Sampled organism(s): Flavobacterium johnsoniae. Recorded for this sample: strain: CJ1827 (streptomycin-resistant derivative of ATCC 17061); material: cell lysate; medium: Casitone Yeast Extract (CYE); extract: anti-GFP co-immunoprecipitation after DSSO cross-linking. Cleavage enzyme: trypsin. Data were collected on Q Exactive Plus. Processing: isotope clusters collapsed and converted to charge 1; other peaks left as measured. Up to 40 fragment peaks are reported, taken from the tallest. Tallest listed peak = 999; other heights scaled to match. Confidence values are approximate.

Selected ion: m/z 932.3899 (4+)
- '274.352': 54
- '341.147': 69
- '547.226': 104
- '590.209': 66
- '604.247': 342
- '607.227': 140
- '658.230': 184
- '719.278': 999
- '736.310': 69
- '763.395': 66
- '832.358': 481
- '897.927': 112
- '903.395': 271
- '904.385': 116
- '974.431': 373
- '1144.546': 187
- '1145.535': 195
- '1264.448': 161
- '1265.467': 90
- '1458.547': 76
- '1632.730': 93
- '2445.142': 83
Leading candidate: QFNGC[Carbamidomethyl]PDTDGDGIVDASDAC[Carbamidomethyl]PNEFGLAALN[Deamidated]GC[Carbamidomethyl]PDR
Assignment confidence: 90%
PTMs: carbamidomethylation on C5, carbamidomethylation on C20, deamidation on N30 and carbamidomethylation on C32; Share of listed intensity explained: 72%; From protein: Thrombospondin type 3 repeat-containing protein (SAMN05444388_109118, A0A1M5S404); Taxon: Flavobacterium johnsoniae; Residues whose order the peaks leave open: Q1-C5, P6-G12, I13-F24, G25-L26, C32-R35
Fragment ions:
* 719.278 = y6
* 832.358 = y7
* 974.431 = y9
* 604.247 = y5
* 903.395 = y8
* 1144.546 = y11
* 1264.448 = b12
* 607.227 = b5
* 547.226 = y4
* 341.147 = int PNE